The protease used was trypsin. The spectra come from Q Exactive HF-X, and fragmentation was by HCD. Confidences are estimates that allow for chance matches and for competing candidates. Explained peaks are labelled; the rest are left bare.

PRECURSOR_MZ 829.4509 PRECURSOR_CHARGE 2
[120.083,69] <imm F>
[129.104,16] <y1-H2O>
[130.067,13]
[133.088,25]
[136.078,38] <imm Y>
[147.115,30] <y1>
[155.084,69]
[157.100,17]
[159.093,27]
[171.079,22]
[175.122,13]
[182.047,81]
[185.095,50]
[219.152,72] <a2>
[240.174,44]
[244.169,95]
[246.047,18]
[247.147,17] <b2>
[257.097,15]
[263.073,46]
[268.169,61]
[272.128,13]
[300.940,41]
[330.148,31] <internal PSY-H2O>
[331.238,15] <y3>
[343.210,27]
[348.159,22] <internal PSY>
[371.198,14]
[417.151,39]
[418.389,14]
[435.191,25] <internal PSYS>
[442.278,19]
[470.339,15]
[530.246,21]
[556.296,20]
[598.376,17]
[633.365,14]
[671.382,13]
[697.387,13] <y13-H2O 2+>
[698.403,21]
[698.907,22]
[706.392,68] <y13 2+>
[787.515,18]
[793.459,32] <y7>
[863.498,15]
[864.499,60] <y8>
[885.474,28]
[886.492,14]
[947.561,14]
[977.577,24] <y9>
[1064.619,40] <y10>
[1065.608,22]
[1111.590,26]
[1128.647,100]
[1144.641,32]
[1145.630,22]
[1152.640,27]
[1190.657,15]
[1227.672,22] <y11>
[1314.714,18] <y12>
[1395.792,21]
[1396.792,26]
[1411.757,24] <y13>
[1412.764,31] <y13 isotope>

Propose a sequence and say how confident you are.
FVPSYSIASFVQ[+0.9840]AIK, probability 0.95

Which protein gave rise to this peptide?
6-phosphogluconate dehydrogenase, decarboxylating (gndA, A0AB35FZZ9, Leuconostoc gelidum), residues 51 to 65 (shared; other genes: 2).